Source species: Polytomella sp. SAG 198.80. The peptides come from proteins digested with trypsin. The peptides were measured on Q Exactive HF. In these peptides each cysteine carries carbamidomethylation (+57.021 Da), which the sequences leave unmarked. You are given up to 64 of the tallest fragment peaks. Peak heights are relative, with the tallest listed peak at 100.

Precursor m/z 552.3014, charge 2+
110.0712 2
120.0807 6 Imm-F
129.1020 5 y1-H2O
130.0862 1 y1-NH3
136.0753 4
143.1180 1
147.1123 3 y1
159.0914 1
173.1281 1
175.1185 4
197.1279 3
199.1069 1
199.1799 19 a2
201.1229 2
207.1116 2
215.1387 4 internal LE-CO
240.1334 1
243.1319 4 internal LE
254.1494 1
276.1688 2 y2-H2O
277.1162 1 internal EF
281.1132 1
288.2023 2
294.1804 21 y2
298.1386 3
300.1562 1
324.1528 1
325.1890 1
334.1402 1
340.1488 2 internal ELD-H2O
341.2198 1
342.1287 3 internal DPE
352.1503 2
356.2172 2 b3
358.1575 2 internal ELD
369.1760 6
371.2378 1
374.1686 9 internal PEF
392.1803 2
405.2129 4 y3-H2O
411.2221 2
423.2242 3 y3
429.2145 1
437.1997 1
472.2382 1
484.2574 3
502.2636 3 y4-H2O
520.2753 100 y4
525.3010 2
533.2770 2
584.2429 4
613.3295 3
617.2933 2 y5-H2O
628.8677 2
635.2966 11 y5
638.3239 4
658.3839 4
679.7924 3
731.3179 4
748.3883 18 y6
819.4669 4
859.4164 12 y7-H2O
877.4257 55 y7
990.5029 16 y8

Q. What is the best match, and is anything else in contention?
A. LLELDPEFK
Est. probability: 99%

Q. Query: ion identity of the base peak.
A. mz=520.2753; ion=y4; description=the last 4 residues (PEFK), charge 1+

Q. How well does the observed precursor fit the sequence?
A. The calculated value is m/z 552.3028, and the resulting error is -2.5 ppm.